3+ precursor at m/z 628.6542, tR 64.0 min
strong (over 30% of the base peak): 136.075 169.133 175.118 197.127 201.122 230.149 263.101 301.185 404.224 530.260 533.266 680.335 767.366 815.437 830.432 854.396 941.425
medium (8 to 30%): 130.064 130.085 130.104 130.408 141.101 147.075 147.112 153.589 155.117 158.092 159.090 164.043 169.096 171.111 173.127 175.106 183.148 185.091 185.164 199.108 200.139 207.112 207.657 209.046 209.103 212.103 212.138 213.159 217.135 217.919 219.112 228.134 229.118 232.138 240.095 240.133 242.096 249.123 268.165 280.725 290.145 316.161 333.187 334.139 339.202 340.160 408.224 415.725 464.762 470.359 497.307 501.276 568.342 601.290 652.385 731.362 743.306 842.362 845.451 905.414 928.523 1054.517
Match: TKAPVAFDLSSSFEATGR (almost certain, 99%)
Molecular formula: C83H130N22O28
Calculated mass: 1882.9425 Da
Share of listed intensity explained: 63%
Bond coverage: 14 of 17
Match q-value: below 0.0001
Organism: Nitrospira moscoviensis
Measured neutral mass: 1882.941 Da
Identified fragments:
ion	m/z
y1	175.118
y2	232.138
y3	333.187
y4	404.224
y5	533.266
y6	680.335
y7	767.366
y8	854.396
y9	941.425
y10	1054.517
b2	230.149
b3	301.185
b5	497.307
b6	568.342
b8	830.432
b8(2+)	415.725
y1-NH3	158.092
y3-NH3	316.161
b2-H2O	212.138
AP-CO internal	141.101
AP internal	169.096
PV-CO internal	169.133
VA internal	171.111
LS-CO internal	173.127
PV internal	197.127
KA internal	200.139
LS internal	201.122
AF internal	219.112
DL internal	229.118
FD internal	263.101
APV internal	268.165
AFD internal	334.139
APVA internal	339.202
PVAFD internal	530.260

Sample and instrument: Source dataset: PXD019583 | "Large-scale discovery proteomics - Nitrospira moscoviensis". The specimen is from Nitrospira moscoviensis. Digested with trypsin. Measured on Q Exactive.